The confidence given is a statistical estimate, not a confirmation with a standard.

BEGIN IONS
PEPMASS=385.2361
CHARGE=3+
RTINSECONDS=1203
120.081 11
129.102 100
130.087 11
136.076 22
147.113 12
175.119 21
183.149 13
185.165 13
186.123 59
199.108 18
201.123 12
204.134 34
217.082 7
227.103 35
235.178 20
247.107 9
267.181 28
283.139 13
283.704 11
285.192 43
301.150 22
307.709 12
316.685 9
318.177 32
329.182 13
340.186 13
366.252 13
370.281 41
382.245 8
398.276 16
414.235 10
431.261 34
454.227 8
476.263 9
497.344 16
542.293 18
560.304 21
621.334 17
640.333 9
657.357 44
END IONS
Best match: VGKVIPELNGK
Confidence: 0.99
Mods: none | Molecular formula: C52H92N14O15 | Theoretical neutral mass: 1152.6867 Da | Explained intensity: 71% | Bond coverage: 7 of 10 | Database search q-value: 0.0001 | Observed mass: 1152.686 Da | Cleavage: one end was not made by the enzyme | Order not fixed by the main ion series: V1-K3, V4-I5
Peak annotations: {"a2": 129.102, "y1-NH3": 130.087, "y1": 147.113, "y2-H2O": 186.123, "internal PE-CO": 199.108, "y2": 204.134, "internal PE": 227.103, "b3-H2O": 267.181, "b3": 285.192, "y3-NH3": 301.150, "y3": 318.177, "y6++": 329.182, "internal IPE": 340.186, "b4-H2O": 366.252, "internal GKVI": 398.276, "y4-NH3": 414.235, "y4": 431.261, "internal PELN": 454.227, "b5": 497.344, "y5-H2O": 542.293, "y5": 560.304, "y6-NH3": 640.333, "y6": 657.357}

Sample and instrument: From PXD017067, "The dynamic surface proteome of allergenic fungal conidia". Proteolysis: trypsin. Acquisition was done on Q Exactive.